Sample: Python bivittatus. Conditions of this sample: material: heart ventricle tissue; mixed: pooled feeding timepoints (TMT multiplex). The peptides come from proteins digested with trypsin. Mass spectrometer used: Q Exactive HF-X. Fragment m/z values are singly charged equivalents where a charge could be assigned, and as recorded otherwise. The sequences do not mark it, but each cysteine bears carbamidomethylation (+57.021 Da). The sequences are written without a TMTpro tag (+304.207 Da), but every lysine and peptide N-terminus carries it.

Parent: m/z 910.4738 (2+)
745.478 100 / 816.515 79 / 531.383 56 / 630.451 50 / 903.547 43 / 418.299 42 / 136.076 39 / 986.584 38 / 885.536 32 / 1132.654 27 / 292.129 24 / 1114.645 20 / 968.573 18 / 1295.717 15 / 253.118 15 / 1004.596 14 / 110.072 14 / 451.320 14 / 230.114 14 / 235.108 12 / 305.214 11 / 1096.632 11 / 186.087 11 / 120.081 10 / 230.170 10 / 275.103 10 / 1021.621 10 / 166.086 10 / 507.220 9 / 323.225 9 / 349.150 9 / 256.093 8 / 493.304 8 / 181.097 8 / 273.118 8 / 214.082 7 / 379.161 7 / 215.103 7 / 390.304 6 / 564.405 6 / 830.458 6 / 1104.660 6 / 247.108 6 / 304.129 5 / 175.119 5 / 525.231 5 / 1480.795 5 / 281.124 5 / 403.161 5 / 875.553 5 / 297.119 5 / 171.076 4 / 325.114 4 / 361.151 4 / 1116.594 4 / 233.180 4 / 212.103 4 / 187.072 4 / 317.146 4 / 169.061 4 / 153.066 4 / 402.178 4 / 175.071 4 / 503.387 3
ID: LIVDASTQYQGSSF
Match probability: 0.99
Also possible: none
Calculated monoisotopic mass: 1818.9324 Da
Precursor error: +0.3 ppm
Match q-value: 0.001
Protein match: Protein-glutamine gamma-glutamyltransferase 2 (TGM2, A0A9F3QUC0)
Position in protein: 58-71
Specificity: one end was not made by the enzyme
Stretches of unproven order: Q10-G11
Peak labels: 166.086: y1+; 253.118: y2+; 525.231: y5+; 418.299: b1+; 531.383: b2+; 630.451: b3+; 745.478: b4+; 816.515: b5+; 903.547: b6+; 1004.596: b7+; 1132.654: b8+; 1295.717: b9+; 1480.795: b11+; 235.108: y2-H2O+; 379.161: y4-H2O+; 507.220: y5-H2O+; 885.536: b6-H2O+; 986.584: b7-H2O+; 1114.645: b8-H2O+; 390.304: a1+; 503.387: a2+; 875.553: a6+; 1104.660: a8+; 175.071: internal SS; 186.087: internal QG; 187.072: internal DA; 212.103: internal TQ-H2O; 215.103: internal VD; 230.114: internal TQ; 273.118: internal QGS; 292.129: internal QY; 317.146: internal STQ; 349.150: internal YQG; 120.081: immonium F; 136.076: immonium Y; 305.214: tag ion